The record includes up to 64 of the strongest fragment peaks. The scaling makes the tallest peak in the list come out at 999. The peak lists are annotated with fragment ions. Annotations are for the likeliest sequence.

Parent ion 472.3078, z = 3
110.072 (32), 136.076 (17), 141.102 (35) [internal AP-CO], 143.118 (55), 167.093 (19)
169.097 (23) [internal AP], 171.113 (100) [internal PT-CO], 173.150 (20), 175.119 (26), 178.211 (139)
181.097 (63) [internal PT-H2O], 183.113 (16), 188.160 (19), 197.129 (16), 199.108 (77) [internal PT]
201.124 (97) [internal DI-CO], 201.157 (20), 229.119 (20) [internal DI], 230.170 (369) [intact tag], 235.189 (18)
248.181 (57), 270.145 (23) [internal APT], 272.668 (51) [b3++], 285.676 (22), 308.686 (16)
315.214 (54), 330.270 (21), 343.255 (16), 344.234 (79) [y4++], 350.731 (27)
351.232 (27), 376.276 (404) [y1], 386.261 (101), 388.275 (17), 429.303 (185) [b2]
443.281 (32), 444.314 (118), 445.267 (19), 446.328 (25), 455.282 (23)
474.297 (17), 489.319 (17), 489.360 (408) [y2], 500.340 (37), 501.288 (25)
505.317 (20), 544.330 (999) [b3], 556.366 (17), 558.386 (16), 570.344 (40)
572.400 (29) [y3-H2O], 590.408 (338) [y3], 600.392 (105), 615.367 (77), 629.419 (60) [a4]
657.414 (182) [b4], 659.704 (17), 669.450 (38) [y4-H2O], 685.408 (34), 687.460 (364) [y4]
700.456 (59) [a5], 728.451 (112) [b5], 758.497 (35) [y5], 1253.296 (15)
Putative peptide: AK[+229.1629]DIAPTLK[+229.1629]
Confidence: very strong
Close rivals: none found
Modifications: a TMT 6/10/11-plex tag on K2 and a TMT 6/10/11-plex tag on K9 | Formula: C59[13C]8H117N13[15N]2O17 | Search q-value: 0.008

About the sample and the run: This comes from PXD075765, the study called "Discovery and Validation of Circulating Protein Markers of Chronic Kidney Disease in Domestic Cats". Sample origin: Felis catus. The enzyme used for digestion was trypsin. Recorded on Orbitrap Fusion Lumos.